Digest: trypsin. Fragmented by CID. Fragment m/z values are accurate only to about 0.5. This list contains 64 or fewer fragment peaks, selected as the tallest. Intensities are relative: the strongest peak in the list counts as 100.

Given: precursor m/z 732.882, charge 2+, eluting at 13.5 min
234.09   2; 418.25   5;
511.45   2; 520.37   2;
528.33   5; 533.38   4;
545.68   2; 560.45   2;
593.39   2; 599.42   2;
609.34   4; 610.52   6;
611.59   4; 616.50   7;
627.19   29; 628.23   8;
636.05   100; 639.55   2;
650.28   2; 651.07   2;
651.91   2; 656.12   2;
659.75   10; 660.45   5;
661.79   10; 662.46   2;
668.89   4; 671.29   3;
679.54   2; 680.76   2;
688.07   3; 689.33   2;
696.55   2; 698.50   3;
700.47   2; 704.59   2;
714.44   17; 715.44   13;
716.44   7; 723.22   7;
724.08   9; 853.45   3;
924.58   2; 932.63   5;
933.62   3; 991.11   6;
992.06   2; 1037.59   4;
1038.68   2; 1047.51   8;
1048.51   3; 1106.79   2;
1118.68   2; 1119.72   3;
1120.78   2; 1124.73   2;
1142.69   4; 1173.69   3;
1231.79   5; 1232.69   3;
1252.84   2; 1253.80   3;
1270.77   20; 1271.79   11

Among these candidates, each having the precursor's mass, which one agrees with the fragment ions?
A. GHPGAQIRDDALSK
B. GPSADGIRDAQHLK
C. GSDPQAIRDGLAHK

A. b and y ion matches: 14 for A, 4 for B and 4 for C.

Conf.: secure
Interpreted peaks: 636.05 (y12++), 627.19 (y12-H2O++), 1270.77 (y12+), 1271.79 (y12+ iso1), 659.75 (b13++), 724.08 (p-H2O++), 1047.51 (b10+), 1231.79 (b12+), 932.63 (b9+), 418.25 (y4+), 533.38 (y5+), 1173.69 (y11+), 1048.51 (b10+ iso1), 1232.69 (b12+ iso1), 933.62 (b9+ iso1), 1253.80 (y12-NH3+), 1252.84 (y12-H2O+), 520.37 (a6+), 1118.68 (b11+)